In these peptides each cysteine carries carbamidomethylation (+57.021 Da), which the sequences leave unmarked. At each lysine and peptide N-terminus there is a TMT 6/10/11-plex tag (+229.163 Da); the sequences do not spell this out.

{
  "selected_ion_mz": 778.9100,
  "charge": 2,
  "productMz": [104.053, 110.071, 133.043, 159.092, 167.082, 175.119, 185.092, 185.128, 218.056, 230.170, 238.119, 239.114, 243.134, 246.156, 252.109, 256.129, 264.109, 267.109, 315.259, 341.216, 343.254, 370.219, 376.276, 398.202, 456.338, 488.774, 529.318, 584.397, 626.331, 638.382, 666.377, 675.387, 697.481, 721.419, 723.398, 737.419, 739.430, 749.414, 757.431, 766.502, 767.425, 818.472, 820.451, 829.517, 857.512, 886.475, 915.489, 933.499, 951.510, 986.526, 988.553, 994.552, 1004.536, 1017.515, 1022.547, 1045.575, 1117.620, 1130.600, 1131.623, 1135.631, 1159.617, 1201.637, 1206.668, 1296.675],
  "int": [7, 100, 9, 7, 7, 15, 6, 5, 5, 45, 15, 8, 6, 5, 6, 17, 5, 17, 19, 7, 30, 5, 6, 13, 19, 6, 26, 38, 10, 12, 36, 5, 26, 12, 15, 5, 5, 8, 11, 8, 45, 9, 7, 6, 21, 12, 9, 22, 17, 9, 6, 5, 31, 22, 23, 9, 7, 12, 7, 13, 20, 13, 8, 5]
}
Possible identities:
1. ILQLCMGNHEL (99%)
Chemical formula: C64[13C]4H114N17[15N]O19S2
Monoisotopic mass: 1555.8054 Da
Intensity explained: 41%
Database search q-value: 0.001
Species: Homo sapiens
Observed mass: 1555.805 Da
Specificity: one end was not made by the enzyme
Order not fixed by the main ion series: E10-L11
Fragment matches:
104.053 → imm(M)
110.071 → imm(H)
133.043 → imm(C(cam))
230.170 → tag ion
243.134 → y2-H2O
315.259 → a1
343.254 → b1
398.202 → y3
456.338 → b2
584.397 → b3
697.481 → b4
829.517 → a5
857.512 → b5
988.553 → b6
1045.575 → b7
1131.623 → a8
1159.617 → b8
1296.675 → b9

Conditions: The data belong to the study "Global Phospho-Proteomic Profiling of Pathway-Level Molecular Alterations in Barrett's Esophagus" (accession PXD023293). Sample organism: Homo sapiens. Recorded for this sample: material: esophageal biopsy; multiplexed: Barrett's esophagus, paired adjacent normal and non-Barrett's control biopsies. The proteins were cleaved with trypsin. The data come from Q Exactive HF-X. Processing: isotope clusters collapsed and converted to charge 1; other peaks left as measured.